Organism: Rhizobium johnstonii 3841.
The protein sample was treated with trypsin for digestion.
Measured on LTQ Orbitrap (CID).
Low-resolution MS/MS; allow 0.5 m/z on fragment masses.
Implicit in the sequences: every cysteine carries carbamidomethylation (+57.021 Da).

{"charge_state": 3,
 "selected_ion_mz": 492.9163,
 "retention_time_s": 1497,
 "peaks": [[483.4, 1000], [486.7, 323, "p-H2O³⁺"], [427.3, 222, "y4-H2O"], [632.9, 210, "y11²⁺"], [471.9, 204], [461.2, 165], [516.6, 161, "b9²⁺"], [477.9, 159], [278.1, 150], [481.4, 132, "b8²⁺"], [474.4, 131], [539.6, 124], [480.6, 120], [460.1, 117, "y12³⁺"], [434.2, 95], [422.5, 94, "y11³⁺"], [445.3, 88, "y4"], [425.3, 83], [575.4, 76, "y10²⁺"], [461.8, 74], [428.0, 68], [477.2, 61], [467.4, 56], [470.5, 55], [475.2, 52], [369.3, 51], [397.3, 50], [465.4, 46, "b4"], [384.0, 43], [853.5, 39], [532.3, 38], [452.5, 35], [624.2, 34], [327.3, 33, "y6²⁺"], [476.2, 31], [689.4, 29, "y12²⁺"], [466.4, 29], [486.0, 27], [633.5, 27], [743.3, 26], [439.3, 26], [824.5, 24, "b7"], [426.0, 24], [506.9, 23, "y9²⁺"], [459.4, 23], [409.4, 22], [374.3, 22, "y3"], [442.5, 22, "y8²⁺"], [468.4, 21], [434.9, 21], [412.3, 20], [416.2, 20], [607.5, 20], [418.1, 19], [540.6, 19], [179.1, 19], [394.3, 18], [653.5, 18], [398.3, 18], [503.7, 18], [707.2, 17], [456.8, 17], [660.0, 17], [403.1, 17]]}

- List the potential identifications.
  VLDHEVMHAAAQR, 99%